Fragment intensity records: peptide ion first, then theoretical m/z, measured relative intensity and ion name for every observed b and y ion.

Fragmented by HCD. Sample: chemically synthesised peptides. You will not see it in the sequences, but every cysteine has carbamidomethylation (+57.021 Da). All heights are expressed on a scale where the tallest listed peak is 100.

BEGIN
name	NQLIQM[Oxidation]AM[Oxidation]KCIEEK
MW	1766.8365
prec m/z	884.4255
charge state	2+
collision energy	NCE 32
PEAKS
147.113; I=8 "y1"
243.109; I=100 "b2"
276.155; I=16 "y2"
356.193; I=81 "b3"
405.198; I=11 "y3"
469.277; I=14 "b4"
518.282; I=6 "y4"
545.773; I=2 "b9++"
597.336; I=2 "b5"
650.291; I=3 "y10++"
678.313; I=14 "y5"
706.833; I=5 "y11++"
744.371; I=2 "b6"
763.375; I=10 "y12++"
806.408; I=10 "y6"
815.408; I=3 "b7"
953.443; I=6 "y7"
1024.480; I=9 "y8"
1299.574; I=15 "y10"
1363.653; I=2 "b11"
1412.658; I=9 "y11"
1525.742; I=3 "y12"
END

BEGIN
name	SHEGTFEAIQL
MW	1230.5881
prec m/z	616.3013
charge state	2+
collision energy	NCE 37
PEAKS
132.102; I=22 "y1"
225.098; I=36 "b2"
260.160; I=24 "y2"
330.143; I=2 "b6++"
354.141; I=29 "b3"
394.664; I=3 "b7++"
411.162; I=11 "b4"
430.183; I=3 "b8++"
512.210; I=22 "b5"
659.278; I=22 "b6"
788.321; I=71 "b7"
859.358; I=100 "b8"
972.442; I=12 "b9"
END

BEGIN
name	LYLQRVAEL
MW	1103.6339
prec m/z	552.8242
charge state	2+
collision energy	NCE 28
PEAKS
132.102; I=10 "y1"
261.145; I=4 "y2"
277.155; I=46 "b2"
332.182; I=2 "y3"
337.703; I=2 "b5++"
358.208; I=1 "y6++"
387.237; I=2 "b6++"
390.239; I=4 "b3"
414.751; I=6 "y7++"
422.756; I=2 "b7++"
487.277; I=6 "b8++"
496.282; I=3 "y8++"
518.297; I=1 "b4"
587.351; I=12 "y5"
674.398; I=7 "b5"
715.410; I=34 "y6"
773.467; I=8 "b6"
828.494; I=100 "y7"
844.504; I=20 "b7"
973.547; I=14 "b8"
991.557; I=20 "y8"
END

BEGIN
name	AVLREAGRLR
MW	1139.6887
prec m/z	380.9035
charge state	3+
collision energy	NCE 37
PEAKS
171.113; I=34 "b2"
175.119; I=100 "y1"
222.656; I=3 "y3++"
251.166; I=6 "y4++"
284.197; I=3 "b3"
286.685; I=99 "y5++"
288.203; I=33 "y2"
351.206; I=44 "y6++"
427.254; I=26 "b8++"
429.257; I=3 "y7++"
440.298; I=24 "b4"
444.304; I=2 "y3"
485.799; I=19 "y8++"
501.326; I=7 "y4"
535.333; I=12 "y9++"
569.341; I=14 "b5"
572.363; I=12 "y5"
640.378; I=5 "b6"
697.399; I=6 "b7"
701.405; I=14 "y6"
END

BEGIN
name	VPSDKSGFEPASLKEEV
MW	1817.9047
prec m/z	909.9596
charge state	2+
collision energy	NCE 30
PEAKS
118.086; I=8 "y1"
197.128; I=21 "b2"
284.160; I=8 "b3"
376.171; I=8 "y3"
399.187; I=28 "b4"
504.266; I=65 "y4"
527.282; I=36 "b5"
558.272; I=3 "b11++"
601.788; I=9 "b12++"
614.314; I=19 "b6"
617.350; I=20 "y5"
658.330; I=9 "b13++"
671.336; I=9 "b7"
704.383; I=20 "y6"
710.870; I=13 "y13++"
722.378; I=17 "b14++"
768.383; I=5 "y14++"
775.420; I=5 "y7"
786.899; I=58 "b15++"
811.899; I=10 "y15++"
818.404; I=18 "b8"
851.420; I=77 "b16++"
860.425; I=100 "y16++"
872.472; I=73 "y8"
947.447; I=68 "b9"
1001.515; I=9 "y9"
1115.537; I=14 "b11"
1148.583; I=6 "y10"
1202.569; I=17 "b12"
1205.605; I=15 "y11"
1292.637; I=20 "y12"
1315.653; I=26 "b13"
1420.732; I=8 "y13"
1443.748; I=6 "b14"
1622.791; I=8 "y15"
END

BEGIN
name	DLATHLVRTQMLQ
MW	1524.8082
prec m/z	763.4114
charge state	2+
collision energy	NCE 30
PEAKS
147.076; I=100 "y1"
229.118; I=13 "b2"
260.160; I=58 "y2"
300.155; I=4 "b3"
453.761; I=2 "b8++"
538.262; I=5 "b5"
563.313; I=29 "y9++"
568.315; I=10 "b10++"
613.837; I=3 "y10++"
633.835; I=24 "b11++"
649.356; I=4 "y11++"
651.346; I=4 "b6"
690.377; I=9 "b12++"
750.414; I=2 "b7"
776.408; I=4 "y6"
875.477; I=7 "y7"
988.561; I=8 "y8"
1125.620; I=12 "y9"
1226.667; I=3 "y10"
1266.662; I=16 "b11"
1297.704; I=2 "y11"
1379.746; I=7 "b12"
END